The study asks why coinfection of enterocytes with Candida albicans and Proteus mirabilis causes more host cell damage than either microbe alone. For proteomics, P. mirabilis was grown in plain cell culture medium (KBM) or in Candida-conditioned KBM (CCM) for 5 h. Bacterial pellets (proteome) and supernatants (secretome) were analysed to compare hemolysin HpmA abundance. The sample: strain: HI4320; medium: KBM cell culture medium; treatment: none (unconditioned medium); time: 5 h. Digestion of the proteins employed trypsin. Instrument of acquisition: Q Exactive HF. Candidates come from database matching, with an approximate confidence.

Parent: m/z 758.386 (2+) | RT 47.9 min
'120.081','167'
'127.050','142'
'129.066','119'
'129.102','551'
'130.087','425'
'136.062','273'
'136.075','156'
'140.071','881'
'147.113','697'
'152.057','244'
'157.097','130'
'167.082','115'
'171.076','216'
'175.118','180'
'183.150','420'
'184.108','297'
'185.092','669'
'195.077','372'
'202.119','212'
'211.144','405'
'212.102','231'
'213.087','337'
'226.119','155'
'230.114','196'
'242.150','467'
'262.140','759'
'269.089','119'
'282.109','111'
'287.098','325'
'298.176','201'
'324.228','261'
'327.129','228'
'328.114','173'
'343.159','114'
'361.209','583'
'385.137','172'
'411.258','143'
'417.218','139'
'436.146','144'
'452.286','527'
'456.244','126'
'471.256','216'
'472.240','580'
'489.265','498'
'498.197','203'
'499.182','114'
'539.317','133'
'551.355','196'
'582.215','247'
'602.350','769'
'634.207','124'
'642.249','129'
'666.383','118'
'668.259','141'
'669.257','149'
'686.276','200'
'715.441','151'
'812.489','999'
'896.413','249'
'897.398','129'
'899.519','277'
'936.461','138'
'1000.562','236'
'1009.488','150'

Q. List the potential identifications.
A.
* QTDGNTSPILQVDK (confidence 0.99)

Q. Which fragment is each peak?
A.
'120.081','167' unknown
'127.050','142' unknown
'129.066','119' unknown
'129.102','551' y1-18
'130.087','425' y1-17
'136.062','273' unknown
'136.075','156' unknown
'140.071','881' unknown
'147.113','697' y1
'152.057','244' unknown
'157.097','130' internal-SP-28
'167.082','115' internal-SP-18
'171.076','216' unknown
'175.118','180' unknown
'183.150','420' internal-PI-28
'184.108','297' unknown
'185.092','669' internal-SP
'195.077','372' unknown
'202.119','212' a2
'211.144','405' internal-PI
'212.102','231' b2-18
'213.087','337' b2-17
'226.119','155' unknown
'230.114','196' b2
'242.150','467' internal-LQ
'262.140','759' y2
'269.089','119' unknown
'282.109','111' unknown
'287.098','325' internal-DGN
'298.176','201' internal-SPI
'324.228','261' internal-PIL
'327.129','228' b3-18
'328.114','173' b3-17
'343.159','114' internal-QVD
'361.209','583' y3
'385.137','172' b4-17
'411.258','143' internal-SPIL
'417.218','139' unknown
'436.146','144' unknown
'452.286','527' internal-PILQ
'456.244','126' internal-LQVD
'471.256','216' y4-18
'472.240','580' y4-17
'489.265','498' y4
'498.197','203' b5-18
'499.182','114' b5-17
'539.317','133' unknown
'551.355','196' internal-PILQV
'582.215','247' unknown
'602.350','769' y5
'634.207','124' unknown
'642.249','129' unknown
'666.383','118' internal-PILQVD
'668.259','141' unknown
'669.257','149' unknown
'686.276','200' b7-18
'715.441','151' y6
'812.489','999' y7
'896.413','249' b9-18
'897.398','129' b9-17
'899.519','277' y8
'936.461','138' unknown
'1000.562','236' y9
'1009.488','150' b10-18